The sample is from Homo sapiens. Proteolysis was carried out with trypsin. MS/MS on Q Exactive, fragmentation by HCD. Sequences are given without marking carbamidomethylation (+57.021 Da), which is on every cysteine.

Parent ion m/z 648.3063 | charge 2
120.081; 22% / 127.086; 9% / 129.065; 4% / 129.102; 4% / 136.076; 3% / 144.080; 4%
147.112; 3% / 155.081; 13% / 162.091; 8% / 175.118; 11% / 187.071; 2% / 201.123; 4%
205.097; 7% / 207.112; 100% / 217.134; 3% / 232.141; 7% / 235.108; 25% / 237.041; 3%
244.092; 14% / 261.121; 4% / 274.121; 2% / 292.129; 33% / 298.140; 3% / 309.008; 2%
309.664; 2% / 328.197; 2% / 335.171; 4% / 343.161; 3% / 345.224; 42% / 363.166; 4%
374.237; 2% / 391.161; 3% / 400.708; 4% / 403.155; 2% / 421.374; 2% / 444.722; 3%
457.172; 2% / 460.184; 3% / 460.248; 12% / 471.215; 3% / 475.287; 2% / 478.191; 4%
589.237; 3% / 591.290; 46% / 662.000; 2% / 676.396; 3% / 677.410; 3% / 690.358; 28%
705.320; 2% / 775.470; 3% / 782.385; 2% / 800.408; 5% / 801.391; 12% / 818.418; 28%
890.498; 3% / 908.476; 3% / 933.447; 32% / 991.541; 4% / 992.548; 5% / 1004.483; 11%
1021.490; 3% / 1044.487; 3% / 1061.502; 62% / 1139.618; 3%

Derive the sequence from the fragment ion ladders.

The uncharged mass of the precursor at m/z 648.3063 (2+) is 1294.598 Da.

y series, reading in from the C-terminus, initial value water plus a proton (19.018):
y1 175.118: +156.100 = R
y2 232.141: +57.023 = G
y3 345.224: +113.083 = L/I
y4 460.248: +115.024 = D
y5 591.290: +131.042 = M
y6 690.358: +99.068 = V
y7 818.418: +128.060 = Q
y8 933.447: +115.029 = D
y9 1004.483: +71.036 = A
y10 1061.502: +57.019 = G
Gap between the last y ion and the whole peptide (MH+): 234.10 = a gap, perhaps A + Y, or F + S, or H + P

b series, N-terminal end first, starting from the mass of a proton (1.007):
b2 235.108: +234.101 = a gap, perhaps A + Y, or F + S, or H + P
b3 292.129: +57.021 = G
b4 363.166: +71.037 = A
b5 478.191: +115.025 = D
b7 705.320: +227.129 = a gap, perhaps A + R, or L/I + N, or Q + V

The steps fix [gap 234.101]GADQVMDLGR, where a mass stands for residues that they leave open. I and L are not distinguished.

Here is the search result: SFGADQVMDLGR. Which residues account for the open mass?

234.101: SF, 234.100 by calculation
Calculated mass 1294.598 Da; observed 1294.598 Da.

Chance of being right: 99%
Fragment annotation: 175.118 is y1; 232.141 is y2; 345.224 is y3; 460.248 is y4; 591.290 is y5; 690.358 is y6; 818.418 is y7; 933.447 is y8; 1004.483 is y9; 1061.502 is y10; 235.108 is b2; 292.129 is b3; 363.166 is b4; 478.191 is b5; 705.320 is b7; 328.197 is y3-NH3; 800.408 is y7-H2O; 801.391 is y7-NH3; 400.708 is y7-H2O²⁺; 274.121 is b3-H2O; 460.184 is b5-H2O; 207.112 is a2; 335.171 is a4; 129.065 is internal-GA; 187.071 is internal-AD; 205.097 is internal-FG; 244.092 is internal-DQ; 343.161 is internal-DQV; 391.161 is internal-FGAD; 120.081 is immonium F